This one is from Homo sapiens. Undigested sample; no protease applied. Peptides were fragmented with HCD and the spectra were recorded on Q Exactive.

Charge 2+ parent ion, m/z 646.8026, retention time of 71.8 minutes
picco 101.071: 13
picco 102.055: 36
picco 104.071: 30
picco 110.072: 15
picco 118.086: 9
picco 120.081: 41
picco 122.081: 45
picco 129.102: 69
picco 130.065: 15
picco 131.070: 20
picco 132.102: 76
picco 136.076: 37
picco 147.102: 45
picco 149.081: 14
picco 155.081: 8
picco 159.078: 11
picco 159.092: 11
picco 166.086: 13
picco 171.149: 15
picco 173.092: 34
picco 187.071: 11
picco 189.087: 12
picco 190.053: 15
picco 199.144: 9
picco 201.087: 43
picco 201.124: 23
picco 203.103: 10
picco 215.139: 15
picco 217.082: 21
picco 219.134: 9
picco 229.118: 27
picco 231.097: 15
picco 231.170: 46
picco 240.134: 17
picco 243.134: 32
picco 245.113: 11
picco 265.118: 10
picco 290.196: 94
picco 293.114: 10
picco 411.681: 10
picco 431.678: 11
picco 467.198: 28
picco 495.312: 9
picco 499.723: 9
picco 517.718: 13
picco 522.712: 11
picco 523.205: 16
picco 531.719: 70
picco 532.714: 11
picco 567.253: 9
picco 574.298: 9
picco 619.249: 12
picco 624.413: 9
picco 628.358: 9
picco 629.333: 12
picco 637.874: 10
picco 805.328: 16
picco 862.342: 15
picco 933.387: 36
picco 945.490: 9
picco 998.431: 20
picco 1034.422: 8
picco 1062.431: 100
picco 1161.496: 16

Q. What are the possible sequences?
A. AEM[+15.9949]DRWQEVL (near certain)

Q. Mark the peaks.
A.
y1	132.102
y2	231.170
b2	201.087
b5	619.249
b6	805.328
b7	933.387
b7^2	467.198
b8	1062.431
b8^2	531.719
b9	1161.496
b8-CH4SO	998.431
b8-H2O^2	522.712
b8-NH3^2	523.205
a2	173.092
imm Q	101.071
imm E	102.055
imm W	159.092

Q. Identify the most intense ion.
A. Identity of m/z 1062.431: b8 - the first 8 residues (AEMDRWQE), charge 1+.